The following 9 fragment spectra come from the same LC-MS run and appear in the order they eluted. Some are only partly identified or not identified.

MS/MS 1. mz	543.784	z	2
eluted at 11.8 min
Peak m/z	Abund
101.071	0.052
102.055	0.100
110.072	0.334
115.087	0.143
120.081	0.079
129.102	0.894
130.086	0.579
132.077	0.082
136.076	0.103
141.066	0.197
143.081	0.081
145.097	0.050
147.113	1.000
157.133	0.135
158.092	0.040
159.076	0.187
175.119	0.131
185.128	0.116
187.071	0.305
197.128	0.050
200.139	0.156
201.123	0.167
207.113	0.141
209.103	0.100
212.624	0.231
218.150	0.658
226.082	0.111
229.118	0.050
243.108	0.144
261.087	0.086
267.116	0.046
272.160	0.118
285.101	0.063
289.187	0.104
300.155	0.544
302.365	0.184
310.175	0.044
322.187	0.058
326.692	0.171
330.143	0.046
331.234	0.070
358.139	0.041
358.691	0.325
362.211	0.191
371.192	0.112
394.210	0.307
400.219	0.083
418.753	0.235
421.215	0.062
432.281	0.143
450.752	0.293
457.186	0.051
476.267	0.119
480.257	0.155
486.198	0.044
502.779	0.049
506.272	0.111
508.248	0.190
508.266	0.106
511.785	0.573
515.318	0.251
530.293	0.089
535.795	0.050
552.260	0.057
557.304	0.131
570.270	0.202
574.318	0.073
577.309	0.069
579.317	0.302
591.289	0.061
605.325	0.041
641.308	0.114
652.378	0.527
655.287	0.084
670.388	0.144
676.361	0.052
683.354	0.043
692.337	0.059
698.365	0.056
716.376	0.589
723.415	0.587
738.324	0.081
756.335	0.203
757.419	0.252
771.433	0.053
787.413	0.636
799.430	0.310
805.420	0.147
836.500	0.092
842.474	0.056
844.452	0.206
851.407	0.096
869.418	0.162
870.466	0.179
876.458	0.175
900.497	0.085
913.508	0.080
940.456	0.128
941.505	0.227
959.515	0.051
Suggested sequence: ADIAHM[Oxidation]TLAK
Match probability: 99%
Bonds covered: 9 of 9; Measured neutral mass: 1085.553 Da
Ions assigned:
H immonium	110.072
y1-H2O	129.102
y1-NH3	130.086
y1	147.113
internal-IA-CO	157.133
a2	159.076
internal-IA	185.128
b2	187.071
y2-H2O	200.139
y2-NH3	201.123
internal-AH	209.103
y2	218.150
internal-DI	229.118
a3	272.160
internal-HM[Oxidation]	285.101
b3	300.155
internal-IAH	322.187
y6-CH4SO++	326.692
y3	331.234
y6++	358.691
y7-CH4SO++	362.211
b4	371.192
y7++	394.210
y8-CH4SO++	418.753
y4	432.281
y8++	450.752
internal-AHM[Oxidation]T	457.186
y9-CH4SO++	476.267
a5	480.257
b5	508.248
y9++	508.266
prec-CH4SO++	511.785
y5-CH4SO	515.318
y5	579.317
b6-CH4SO	591.289
y6-CH4SO	652.378
b6	655.287
b7-CH4SO	692.337
y6-H2O	698.365
y6	716.376
y7-CH4SO	723.415
b7-H2O	738.324
b7	756.335
y7	787.413
b8-CH4SO	805.420
y8-CH4SO	836.500
b8-H2O	851.407
b8	869.418
b9-CH4SO	876.458
y8	900.497
b9	940.456

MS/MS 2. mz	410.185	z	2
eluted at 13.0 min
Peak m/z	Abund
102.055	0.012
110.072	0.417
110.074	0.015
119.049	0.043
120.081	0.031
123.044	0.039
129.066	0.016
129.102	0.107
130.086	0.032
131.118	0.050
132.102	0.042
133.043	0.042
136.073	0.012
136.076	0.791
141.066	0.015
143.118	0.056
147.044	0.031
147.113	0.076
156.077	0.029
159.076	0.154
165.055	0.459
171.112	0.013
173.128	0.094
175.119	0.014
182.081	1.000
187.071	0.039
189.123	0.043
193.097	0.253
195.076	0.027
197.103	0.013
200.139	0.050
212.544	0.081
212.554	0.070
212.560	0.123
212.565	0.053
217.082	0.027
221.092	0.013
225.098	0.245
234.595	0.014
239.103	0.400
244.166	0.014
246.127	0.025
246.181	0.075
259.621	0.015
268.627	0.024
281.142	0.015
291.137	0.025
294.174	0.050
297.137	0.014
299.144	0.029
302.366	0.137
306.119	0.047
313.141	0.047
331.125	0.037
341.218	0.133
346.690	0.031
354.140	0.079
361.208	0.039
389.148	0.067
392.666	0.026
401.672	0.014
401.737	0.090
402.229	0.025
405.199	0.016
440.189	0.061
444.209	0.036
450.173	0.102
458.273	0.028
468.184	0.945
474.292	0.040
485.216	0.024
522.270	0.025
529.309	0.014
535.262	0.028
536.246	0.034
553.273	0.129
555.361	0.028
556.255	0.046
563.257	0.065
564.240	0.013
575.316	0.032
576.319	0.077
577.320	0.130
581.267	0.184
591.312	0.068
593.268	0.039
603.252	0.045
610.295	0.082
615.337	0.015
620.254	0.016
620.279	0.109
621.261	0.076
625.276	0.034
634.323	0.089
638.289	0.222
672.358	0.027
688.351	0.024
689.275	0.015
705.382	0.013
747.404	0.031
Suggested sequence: HSENLGY
Match probability: 95%
Bonds covered: 5 of 6; Measured neutral mass: 818.355 Da
Ions assigned:
E immonium	102.055
H immonium	110.072
Y immonium	136.076
internal-LG-CO	143.118
internal-LG	171.112
y1	182.081
a2	197.103
internal-SE	217.082
y2-H2O	221.092
b2	225.098
b4++	234.595
y2	239.103
b5++	291.137
internal-SEN	331.125
b3	354.140
prec-NH3++	401.672
a4	440.189
internal-SENL	444.209
b4-H2O	450.173
b4	468.184
a5	553.273
b5-H2O	563.257
b5-NH3	564.240
b5	581.267
a6	610.295
b6-H2O	620.279
b6-NH3	621.261
b6	638.289

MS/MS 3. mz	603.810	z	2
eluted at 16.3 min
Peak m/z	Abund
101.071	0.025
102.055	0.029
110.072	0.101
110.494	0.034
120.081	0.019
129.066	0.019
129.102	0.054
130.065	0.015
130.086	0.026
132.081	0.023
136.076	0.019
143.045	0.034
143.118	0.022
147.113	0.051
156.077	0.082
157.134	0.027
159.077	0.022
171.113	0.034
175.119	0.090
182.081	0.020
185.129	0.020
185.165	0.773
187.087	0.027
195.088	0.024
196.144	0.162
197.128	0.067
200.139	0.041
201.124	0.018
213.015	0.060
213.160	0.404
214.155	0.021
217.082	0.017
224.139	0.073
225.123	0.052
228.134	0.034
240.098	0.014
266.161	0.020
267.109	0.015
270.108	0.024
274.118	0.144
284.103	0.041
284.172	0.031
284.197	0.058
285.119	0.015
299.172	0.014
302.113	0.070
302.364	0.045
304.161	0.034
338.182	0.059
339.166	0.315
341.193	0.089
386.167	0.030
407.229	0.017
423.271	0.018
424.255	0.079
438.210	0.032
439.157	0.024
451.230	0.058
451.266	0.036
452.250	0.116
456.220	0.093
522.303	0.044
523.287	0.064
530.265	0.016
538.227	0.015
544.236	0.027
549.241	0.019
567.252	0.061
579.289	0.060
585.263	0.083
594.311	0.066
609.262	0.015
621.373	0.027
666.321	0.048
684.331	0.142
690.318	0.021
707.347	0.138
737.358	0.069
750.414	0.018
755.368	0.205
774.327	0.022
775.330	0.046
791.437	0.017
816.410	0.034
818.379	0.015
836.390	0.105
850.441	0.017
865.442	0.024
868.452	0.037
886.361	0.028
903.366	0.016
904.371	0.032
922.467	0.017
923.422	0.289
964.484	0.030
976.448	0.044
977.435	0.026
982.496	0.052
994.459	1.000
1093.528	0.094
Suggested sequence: IVASQ[Deamidated]QQFER
Match probability: 99%
Bonds covered: 9 of 9; Measured neutral mass: 1205.605 Da
Ions assigned:
Q immonium	101.071
E immonium	102.055
F immonium	120.081
internal-VA-CO	143.118
internal-AS	159.077
internal-VA	171.113
y1	175.119
a2	185.165
b2	213.160
internal-SQ[Deamidated]	217.082
b3	284.197
y2	304.161
internal-Q[Deamidated]QQ	386.167
y3	451.230
y4	579.289
y5-NH3	690.318
y5	707.347
y6-H2O	818.379
y6	836.390
y7	923.422
y8-H2O	976.448
y8-NH3	977.435
y8	994.459
y9	1093.528

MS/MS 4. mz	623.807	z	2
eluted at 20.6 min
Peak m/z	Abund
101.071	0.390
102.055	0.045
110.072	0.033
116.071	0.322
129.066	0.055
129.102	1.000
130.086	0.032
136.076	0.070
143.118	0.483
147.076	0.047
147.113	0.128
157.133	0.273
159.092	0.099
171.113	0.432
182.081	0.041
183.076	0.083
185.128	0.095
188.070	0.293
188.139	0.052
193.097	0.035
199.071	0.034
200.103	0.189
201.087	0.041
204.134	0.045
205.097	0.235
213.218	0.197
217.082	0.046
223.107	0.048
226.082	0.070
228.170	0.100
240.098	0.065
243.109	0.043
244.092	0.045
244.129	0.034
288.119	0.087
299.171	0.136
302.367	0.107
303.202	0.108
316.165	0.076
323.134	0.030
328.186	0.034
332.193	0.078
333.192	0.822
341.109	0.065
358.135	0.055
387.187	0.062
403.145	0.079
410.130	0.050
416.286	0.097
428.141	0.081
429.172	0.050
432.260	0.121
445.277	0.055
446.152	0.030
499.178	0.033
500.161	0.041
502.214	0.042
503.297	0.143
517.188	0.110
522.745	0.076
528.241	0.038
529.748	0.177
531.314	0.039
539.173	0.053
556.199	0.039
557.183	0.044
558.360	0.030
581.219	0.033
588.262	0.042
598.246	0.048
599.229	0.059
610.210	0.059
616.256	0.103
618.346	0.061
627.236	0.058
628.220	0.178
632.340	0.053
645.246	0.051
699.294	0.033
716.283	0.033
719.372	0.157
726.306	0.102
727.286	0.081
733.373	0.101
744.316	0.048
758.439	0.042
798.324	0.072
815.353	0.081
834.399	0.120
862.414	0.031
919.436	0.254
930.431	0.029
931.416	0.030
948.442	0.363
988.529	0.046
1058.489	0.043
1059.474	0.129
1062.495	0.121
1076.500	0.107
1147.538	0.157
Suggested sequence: VAQNDSEAVKW
Match probability: 99%
Bonds covered: 10 of 10; Measured neutral mass: 1245.599 Da
Ions assigned:
Q immonium	101.071
E immonium	102.055
a2	143.118
W immonium	159.092
b2	171.113
y1	205.097
internal-SEA	288.119
b3	299.171
y2-NH3	316.165
y2	333.192
internal-QND	358.135
internal-SEAV	387.187
internal-DSEA	403.145
internal-AQND	429.172
y3	432.260
internal-NDSE	446.152
y4	503.297
b5	528.241
y9-H2O++	529.748
b6-NH3	598.246
y5	632.340
y6	719.372
b7-H2O	726.306
b7-NH3	727.286
b7	744.316
b8-NH3	798.324
b8	815.353
y7	834.399
y8-H2O	930.431
y8-NH3	931.416
y8	948.442
y9-H2O	1058.489
y9-NH3	1059.474
y9	1076.500
y10	1147.538

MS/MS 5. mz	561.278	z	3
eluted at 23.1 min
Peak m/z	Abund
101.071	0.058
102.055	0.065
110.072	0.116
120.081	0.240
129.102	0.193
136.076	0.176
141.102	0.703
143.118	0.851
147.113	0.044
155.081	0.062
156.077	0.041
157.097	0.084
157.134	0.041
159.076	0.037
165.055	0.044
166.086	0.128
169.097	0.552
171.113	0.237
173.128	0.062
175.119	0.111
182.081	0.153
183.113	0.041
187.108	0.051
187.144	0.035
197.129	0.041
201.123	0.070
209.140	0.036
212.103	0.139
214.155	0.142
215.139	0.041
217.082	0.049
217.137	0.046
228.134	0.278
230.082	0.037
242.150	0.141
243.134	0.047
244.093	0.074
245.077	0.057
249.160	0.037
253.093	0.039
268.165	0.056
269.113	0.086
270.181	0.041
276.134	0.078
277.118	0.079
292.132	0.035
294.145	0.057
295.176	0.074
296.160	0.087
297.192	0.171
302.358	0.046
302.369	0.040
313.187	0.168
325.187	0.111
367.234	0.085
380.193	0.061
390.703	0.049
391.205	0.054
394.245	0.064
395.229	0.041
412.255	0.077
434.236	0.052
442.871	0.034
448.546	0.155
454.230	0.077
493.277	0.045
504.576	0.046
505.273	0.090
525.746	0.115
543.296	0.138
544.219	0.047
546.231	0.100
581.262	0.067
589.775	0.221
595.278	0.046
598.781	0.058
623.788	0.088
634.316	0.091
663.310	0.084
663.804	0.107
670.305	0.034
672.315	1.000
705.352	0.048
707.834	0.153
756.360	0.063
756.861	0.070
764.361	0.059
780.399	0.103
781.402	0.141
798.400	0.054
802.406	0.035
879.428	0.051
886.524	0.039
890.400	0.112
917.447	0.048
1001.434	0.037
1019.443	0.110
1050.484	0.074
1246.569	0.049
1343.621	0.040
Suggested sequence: MIKDIYDPAEATASR selected as M+1
Match probability: 80%
Alternatives: something unlisted, probability 20%
Measured neutral mass: 1680.812 Da (M+1 peak)
Ions assigned:
E immonium	102.055
Y immonium	136.076
y1	175.119
a2	217.137
y4	434.236
y5	505.273
y6	634.316
y7	705.352
y8	802.406
b7	879.428

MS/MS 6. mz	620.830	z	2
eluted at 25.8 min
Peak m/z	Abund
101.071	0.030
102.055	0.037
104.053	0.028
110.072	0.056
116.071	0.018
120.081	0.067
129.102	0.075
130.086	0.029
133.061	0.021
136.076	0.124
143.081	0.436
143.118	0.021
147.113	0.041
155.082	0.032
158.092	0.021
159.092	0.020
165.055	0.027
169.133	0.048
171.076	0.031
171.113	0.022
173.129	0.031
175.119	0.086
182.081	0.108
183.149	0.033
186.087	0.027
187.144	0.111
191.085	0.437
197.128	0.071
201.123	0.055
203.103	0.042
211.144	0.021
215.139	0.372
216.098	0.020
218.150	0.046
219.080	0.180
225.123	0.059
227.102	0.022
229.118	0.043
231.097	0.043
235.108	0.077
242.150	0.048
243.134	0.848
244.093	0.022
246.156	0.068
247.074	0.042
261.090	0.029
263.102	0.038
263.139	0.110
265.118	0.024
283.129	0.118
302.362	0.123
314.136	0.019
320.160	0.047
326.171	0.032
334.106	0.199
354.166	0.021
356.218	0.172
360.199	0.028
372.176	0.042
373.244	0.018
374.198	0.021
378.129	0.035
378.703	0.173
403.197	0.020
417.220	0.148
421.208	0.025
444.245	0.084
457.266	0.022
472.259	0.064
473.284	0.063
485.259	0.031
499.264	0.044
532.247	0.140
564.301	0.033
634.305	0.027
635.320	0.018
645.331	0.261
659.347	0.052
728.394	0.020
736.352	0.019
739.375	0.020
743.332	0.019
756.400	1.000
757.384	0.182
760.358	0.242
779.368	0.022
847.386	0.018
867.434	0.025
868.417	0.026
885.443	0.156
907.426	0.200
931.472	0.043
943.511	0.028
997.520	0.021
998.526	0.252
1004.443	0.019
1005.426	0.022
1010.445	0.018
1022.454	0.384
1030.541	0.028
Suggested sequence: IELQ[Deamidated]PGELNAR
Match probability: 99%
Bonds covered: 8 of 10; Measured neutral mass: 1239.645 Da
Ions assigned:
E immonium	102.055
y1-NH3	158.092
y1	175.119
a2	215.139
b2-H2O	225.123
b2	243.134
y2	246.156
internal-ELQ[Deamidated]-H2O	354.166
b3	356.218
y3	360.199
internal-ELQ[Deamidated]	372.176
y7++	378.703
a4	457.266
y4	473.284
b4	485.259
b5-H2O	564.301
y6	659.347
y7-NH3	739.375
y7	756.400
y8-H2O	867.434
y8-NH3	868.417
y8	885.443
y9	998.526

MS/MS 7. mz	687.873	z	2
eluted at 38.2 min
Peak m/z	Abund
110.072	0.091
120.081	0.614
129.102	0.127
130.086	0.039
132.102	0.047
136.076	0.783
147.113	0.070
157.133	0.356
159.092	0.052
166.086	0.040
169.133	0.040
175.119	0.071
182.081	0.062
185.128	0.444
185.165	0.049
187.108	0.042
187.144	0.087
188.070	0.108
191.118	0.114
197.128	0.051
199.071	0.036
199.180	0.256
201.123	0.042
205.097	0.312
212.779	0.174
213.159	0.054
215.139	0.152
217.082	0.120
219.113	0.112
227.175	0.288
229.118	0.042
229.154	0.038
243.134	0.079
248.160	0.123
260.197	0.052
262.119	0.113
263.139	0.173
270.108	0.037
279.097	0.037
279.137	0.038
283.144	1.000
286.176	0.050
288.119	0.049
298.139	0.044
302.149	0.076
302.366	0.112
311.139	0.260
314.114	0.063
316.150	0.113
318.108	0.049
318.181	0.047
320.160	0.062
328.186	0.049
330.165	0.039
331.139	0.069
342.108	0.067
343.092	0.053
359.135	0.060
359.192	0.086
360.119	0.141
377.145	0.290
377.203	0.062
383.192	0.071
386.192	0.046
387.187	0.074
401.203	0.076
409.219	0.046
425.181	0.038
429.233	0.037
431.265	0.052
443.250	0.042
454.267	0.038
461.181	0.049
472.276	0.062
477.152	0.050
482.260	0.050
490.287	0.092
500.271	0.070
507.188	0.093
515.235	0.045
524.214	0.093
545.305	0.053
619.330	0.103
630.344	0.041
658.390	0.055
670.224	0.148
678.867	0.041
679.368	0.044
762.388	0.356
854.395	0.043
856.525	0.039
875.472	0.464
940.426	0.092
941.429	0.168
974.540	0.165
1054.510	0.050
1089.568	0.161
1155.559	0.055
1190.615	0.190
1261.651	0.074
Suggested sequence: LATDVIE[Methyl]ELETK
Match probability: 85%
Alternatives: something unlisted, probability 15%
Bonds covered: 11 of 11; Measured neutral mass: 1373.731 Da
Ions assigned:
y1-H2O	129.102
y1-NH3	130.086
y1	147.113
a2	157.133
b2	185.128
y2	248.160
internal-ATD-H2O	270.108
b3	286.176
internal-ATD	288.119
internal-TDV-H2O	298.139
internal-TDV	316.150
internal-DVI	328.186
y3-H2O	359.192
y3	377.203
b4-H2O	383.192
internal-IE[Methyl]E	386.192
internal-ATDV	387.187
b4	401.203
y7-H2O++	429.233
y4-H2O	472.276
b5-H2O	482.260
y4	490.287
b5	500.271
internal-E[Methyl]ELE	515.235
y5	619.330
prec-H2O++	678.867
prec-H2O++ M+1	679.368
y6	762.388
y7	875.472
y8	974.540
y9	1089.568
y10	1190.615
y11	1261.651

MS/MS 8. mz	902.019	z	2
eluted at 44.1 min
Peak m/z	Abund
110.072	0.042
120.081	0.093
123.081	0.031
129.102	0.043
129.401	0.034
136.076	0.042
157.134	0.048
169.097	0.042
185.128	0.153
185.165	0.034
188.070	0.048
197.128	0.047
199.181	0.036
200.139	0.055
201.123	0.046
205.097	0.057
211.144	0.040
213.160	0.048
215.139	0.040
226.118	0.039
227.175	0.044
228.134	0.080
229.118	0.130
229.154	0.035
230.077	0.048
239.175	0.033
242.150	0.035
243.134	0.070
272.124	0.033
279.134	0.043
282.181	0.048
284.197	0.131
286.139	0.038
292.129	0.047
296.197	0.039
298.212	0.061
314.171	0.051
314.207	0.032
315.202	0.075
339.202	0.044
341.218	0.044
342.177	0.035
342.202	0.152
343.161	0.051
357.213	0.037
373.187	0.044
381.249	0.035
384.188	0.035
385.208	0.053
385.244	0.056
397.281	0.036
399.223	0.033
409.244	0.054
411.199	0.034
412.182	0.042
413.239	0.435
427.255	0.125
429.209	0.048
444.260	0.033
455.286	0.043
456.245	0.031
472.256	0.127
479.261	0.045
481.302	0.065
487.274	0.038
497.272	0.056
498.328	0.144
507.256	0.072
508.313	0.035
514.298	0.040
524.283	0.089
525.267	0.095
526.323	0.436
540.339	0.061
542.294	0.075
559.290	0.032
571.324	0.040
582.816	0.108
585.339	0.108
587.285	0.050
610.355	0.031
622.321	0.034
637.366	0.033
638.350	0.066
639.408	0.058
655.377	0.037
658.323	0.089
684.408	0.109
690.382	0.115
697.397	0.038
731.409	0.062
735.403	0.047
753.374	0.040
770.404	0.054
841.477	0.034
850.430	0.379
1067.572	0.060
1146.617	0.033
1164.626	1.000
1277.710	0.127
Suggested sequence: ALVEIIPPEGIQIDPAK
Match probability: 99%
Bonds covered: 8 of 16; Measured neutral mass: 1802.023 Da
Ions assigned:
y1-H2O	129.102
a2	157.134
b2	185.128
y2-H2O	200.139
y2-NH3	201.123
b3	284.197
y3	315.202
internal-LVE	342.202
a4	385.244
b4	413.239
internal-LVEI	455.286
a5	498.328
b5-H2O	508.313
internal-PEGIQ	525.267
b5	526.323
y11++	582.816
internal-PPEGIQ	622.321
internal-PEGIQI	638.350
b6	639.408
y8	841.477
y10	1067.572
y11-H2O	1146.617
y11	1164.626
y12	1277.710

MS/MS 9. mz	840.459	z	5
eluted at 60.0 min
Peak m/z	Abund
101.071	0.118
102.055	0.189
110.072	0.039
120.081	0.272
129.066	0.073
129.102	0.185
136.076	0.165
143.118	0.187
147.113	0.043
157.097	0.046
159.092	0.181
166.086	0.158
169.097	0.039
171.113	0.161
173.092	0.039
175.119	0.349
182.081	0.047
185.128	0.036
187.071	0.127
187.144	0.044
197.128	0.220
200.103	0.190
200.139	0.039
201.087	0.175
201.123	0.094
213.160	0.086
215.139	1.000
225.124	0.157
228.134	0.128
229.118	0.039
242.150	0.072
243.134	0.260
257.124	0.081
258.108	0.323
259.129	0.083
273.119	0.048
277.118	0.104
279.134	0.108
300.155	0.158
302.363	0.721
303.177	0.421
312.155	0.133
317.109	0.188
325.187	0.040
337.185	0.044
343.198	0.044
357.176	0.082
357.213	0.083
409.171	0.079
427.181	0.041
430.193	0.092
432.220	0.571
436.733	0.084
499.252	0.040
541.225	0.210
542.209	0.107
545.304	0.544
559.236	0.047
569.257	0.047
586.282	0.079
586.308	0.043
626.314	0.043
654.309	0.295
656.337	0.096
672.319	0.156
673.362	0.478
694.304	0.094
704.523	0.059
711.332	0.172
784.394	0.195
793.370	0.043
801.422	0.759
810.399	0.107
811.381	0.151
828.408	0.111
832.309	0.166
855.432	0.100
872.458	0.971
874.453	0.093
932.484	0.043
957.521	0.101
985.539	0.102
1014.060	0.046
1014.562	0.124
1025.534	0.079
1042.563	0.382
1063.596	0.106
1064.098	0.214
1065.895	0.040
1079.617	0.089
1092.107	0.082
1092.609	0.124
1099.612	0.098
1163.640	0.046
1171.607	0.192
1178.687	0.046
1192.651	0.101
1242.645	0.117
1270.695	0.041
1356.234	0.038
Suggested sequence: EISDNLGVPVHLNIEEVKKPELDATLVAEGIAQQLEQR selected as M+3
Match probability: 85%
Alternatives: EISDNLGVPVHLN[Deamidated]IEEVKKPELDATLVAEGIAQQLEQR selected as M+2, probability 5%
Bonds covered: 15 of 37; Measured neutral mass: 4197.259 Da (M+3 peak)
Ions assigned (best match):
Q immonium	101.071
a1	102.055
H immonium	110.072
internal-GV-CO	129.102
internal-LG-CO	143.118
internal-GV	157.097
internal-LG	171.113
internal-AT	173.092
y1	175.119
internal-IA	185.128
internal-DA	187.071
internal-VP	197.128
internal-AQ	200.103
internal-NL-CO	200.139
internal-AE	201.087
internal-IS	201.123
internal-LV	213.160
a2	215.139
b2-H2O	225.124
internal-NL	228.134
internal-EV	229.118
internal-QL	242.150
b2	243.134
internal-QQ	257.124
internal-EQ	258.108
internal-LDA	300.155
y2	303.177
b3-H2O	312.155
internal-SDN	317.109
y5++	337.185
internal-NIE	357.176
internal-EVK	357.213
b4-H2O	427.181
internal-ISDN	430.193
y3	432.220
y7++	436.733
internal-QQLE	499.252
b5-H2O	541.225
b5-NH3	542.209
y4	545.304
b5	559.236
y10++	586.308
b6-H2O	654.309
y5-NH3	656.337
b6	672.319
y5	673.362
b7-H2O	711.332
y6-NH3	784.394
y6	801.422
b8-H2O	810.399
b8-NH3	811.381
b8	828.408
y7-NH3	855.432
y7	872.458
y8	985.539
y9-NH3	1025.534
y9	1042.563
y10	1171.607
y11	1242.645

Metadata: The sample was obtained from Legionella pneumophila. Digested with trypsin. Spectra from Q Exactive, fragmentation method HCD.